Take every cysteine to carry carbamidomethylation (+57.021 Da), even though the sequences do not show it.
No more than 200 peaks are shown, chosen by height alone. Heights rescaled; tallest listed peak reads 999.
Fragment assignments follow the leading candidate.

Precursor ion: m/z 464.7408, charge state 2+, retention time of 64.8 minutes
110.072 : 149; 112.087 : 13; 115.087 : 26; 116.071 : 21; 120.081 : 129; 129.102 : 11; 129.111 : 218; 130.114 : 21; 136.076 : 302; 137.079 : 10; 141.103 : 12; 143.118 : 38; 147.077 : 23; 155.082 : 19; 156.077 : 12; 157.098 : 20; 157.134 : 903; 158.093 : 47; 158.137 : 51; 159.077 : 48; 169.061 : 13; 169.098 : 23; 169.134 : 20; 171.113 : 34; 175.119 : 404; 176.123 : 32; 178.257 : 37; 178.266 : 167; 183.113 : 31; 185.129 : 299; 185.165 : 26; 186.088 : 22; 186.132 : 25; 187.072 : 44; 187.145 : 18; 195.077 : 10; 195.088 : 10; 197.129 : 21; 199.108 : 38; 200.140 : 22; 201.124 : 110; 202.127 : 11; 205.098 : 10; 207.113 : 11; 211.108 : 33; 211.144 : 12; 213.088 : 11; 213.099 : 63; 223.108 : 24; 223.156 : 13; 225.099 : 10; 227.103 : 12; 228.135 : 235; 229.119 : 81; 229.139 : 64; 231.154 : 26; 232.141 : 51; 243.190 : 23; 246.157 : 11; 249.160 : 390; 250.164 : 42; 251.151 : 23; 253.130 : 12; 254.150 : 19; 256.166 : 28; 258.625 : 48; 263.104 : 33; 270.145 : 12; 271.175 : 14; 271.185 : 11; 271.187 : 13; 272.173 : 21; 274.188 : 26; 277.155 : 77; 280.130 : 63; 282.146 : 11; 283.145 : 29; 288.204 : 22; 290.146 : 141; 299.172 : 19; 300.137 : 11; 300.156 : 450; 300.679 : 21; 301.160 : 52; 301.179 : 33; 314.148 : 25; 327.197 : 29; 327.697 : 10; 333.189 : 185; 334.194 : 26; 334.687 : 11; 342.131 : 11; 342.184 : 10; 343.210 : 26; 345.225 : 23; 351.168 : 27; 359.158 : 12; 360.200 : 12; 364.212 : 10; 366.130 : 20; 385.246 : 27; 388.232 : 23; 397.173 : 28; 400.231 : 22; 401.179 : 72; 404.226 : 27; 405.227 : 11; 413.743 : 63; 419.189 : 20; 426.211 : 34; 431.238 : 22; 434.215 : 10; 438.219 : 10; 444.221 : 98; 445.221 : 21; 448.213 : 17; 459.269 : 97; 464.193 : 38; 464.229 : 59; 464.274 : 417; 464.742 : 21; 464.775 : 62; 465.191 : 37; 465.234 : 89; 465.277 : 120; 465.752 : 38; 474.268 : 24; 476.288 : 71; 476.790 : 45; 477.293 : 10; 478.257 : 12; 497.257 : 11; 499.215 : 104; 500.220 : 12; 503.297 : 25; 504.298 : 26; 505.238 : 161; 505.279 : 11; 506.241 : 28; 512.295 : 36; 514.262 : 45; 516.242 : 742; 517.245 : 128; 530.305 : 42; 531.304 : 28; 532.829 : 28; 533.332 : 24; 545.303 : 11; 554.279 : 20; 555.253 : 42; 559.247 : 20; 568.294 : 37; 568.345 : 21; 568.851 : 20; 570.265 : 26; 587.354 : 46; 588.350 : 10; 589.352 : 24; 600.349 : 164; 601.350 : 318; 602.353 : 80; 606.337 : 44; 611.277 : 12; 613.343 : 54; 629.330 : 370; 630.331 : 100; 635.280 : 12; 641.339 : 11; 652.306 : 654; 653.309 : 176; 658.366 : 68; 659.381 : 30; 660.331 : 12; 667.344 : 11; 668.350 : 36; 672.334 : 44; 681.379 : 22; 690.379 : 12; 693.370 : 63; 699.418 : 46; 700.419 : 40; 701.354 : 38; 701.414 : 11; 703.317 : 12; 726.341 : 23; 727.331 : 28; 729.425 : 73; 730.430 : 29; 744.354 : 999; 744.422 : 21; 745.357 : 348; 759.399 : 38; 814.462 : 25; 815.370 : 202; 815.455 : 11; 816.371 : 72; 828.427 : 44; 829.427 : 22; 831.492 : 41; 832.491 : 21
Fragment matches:
- y1 +R, 175.119
- y2 +D, 290.146
- y3 +E, 419.189
- y4 +P, 516.242
- y4^2, 258.625
- y5 +L, 629.330
- y6 +D, 744.354
- b2 +AI, 185.129
- b3 +D, 300.156
- y1-NH3, 158.093
- y3-H2O, 401.179
- y4-NH3, 499.215
- y6-H2O, 726.341
- y6-NH3, 727.331
- b3-H2O, 282.146
- a2, 157.134
- prec^2, 464.742
- int(PE-CO), 199.108
- int(ID-CO), 201.124
- int(LP), 211.144
- int(PE), 227.103
- int(ID), 229.119
- int(PED), 342.131
- imm(R-NH3), 112.087
- a2 isotope, 158.137
- y1 isotope, 176.123
- b2 isotope, 186.132
- int(ID-CO) isotope, 202.127
- b3 isotope, 301.160
- y4-NH3 isotope, 500.220
- y4 isotope, 517.245
- y5 isotope, 630.331
- y6 isotope, 745.357
Candidate: AIDLPEDR [98%]
Monoisotopic mass: 927.4662 Da | Precursor mass error: +1.0 ppm | Bond coverage: 6 of 7 | Taxon: Rhizobium etli | Precursor neutral mass: 927.467 Da | Order taken from the database: A1-I2

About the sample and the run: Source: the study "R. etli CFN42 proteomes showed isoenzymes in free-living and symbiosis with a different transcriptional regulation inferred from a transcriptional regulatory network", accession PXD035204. Sample source (organism): Rhizobium etli CFN 42. Experimental condition: strain: CFN42; material: free-living cells; setting: free-living culture; time: 6 h growth; medium: minimal medium with ammonium chloride and succinate. The peptides come from proteins digested with trypsin. Instrument used: LTQ. Fragmentation used: HCD.